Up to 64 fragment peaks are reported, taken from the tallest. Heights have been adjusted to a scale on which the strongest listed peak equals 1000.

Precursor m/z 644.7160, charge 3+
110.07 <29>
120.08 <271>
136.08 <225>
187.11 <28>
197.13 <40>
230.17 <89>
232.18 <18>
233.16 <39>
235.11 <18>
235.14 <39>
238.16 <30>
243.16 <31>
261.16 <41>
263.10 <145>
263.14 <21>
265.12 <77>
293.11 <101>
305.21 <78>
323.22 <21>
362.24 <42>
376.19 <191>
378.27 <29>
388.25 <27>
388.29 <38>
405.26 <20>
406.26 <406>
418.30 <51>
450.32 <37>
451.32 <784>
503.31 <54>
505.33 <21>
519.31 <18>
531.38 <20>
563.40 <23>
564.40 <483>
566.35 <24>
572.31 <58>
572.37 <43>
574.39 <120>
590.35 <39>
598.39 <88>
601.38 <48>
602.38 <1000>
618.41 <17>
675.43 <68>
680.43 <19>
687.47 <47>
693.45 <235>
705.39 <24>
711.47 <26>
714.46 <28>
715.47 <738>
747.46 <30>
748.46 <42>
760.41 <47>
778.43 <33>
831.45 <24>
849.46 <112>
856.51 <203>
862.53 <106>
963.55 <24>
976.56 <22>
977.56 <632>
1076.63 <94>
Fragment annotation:
  451.32 y1 +K[+304.2071]
  564.40 y2 +I
  693.45 y3 +E
  856.51 y4 +Y
  406.26 b1 +[+304.2071]-T
  503.31 b2 +P
  602.38 b3 +V
  715.47 b4 +L
  862.53 b5 +F
  977.56 b6 +D
  1076.63 b7 +V
  675.43 y3-18
  378.27 a1
  574.39 a3
  687.47 a4
  197.13 PV internal
  233.16 LF-28 internal
  235.11 FD-28 internal
  235.14 VY-28 internal
  261.16 LF internal
  263.10 FD internal
  263.14 VY internal
  265.12 YE-28 internal
  293.11 YE internal
  376.19 LFD internal
  572.31 PVLFD internal
  120.08 F immonium
  136.08 Y immonium
  305.21 tag ion
Top hit: [+304.2071]-TPVLFDVYEIK[+304.2071]
Chance of being right: 0.99
Chemical formula: C80[13C]14H148N14[15N]4O24; Calculated mass: 1931.1265 Da; Backbone bonds with an ion: 10 of 10; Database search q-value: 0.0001; Organism: Mus musculus; Measured neutral mass: 1931.126 Da

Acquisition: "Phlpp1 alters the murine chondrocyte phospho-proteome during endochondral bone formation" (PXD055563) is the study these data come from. Species of origin: Mus musculus. Protein digestion was performed with trypsin. MS instrument: Orbitrap Fusion Lumos.